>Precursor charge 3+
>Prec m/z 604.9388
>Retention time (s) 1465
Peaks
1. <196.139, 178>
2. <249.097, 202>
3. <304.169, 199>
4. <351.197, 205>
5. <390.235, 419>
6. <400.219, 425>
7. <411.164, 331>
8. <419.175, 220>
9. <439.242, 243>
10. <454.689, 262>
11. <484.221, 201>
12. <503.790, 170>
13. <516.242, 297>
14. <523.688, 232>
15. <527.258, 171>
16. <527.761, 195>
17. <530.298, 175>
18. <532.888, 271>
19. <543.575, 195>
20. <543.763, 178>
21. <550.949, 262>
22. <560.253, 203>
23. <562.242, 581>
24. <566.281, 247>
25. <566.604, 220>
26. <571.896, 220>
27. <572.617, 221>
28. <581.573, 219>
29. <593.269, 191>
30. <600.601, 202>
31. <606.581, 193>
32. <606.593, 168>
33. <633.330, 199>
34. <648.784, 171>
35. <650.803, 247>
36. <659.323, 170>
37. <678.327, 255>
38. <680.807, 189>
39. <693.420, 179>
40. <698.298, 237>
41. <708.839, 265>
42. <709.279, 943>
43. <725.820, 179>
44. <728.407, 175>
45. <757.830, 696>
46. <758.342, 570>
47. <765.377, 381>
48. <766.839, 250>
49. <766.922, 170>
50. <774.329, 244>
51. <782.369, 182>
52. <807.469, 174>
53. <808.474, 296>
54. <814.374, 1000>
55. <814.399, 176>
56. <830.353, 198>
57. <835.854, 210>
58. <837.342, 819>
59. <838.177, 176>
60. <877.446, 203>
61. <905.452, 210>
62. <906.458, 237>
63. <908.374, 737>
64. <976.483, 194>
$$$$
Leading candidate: GQLTKS(+79.97)PLAQM(+15.99)EEER
Confidence: almost certain, 98%
Alternative assignments: none
Mods: phosphorylation on S6 and oxidation on M11; Theoretical neutral mass: 1811.8125 Da; Precursor error: -9.9 ppm; Explained intensity: 44%; Protein: Septin-7 (SEPTIN7, Q16181); Protein positions: 329-343; Species: Homo sapiens; Measured neutral mass: 1811.795 Da; Residues whose order the peaks leave open: G1-Q2, K5-L8, E12-R15
Fragment assignments:
y13^2	814.374
y5	709.279
y6	837.342
y7	908.374
y12^2	757.830
y4	562.242
b4	400.219
y13-98^2	765.377
y12-98^2	708.839
y7^2	454.689
y11-18^2	698.298
b8 M+1	906.458
y6^2	419.175
b8	905.452
b9	976.483
y13-64^2	782.369
b10-18^2	543.763
b8-98	807.469
b10-98^2	503.790

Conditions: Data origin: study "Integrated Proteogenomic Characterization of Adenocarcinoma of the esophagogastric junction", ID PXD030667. Sample from Homo sapiens. Digestion enzyme: trypsin. Mass spectrometer: autoflex.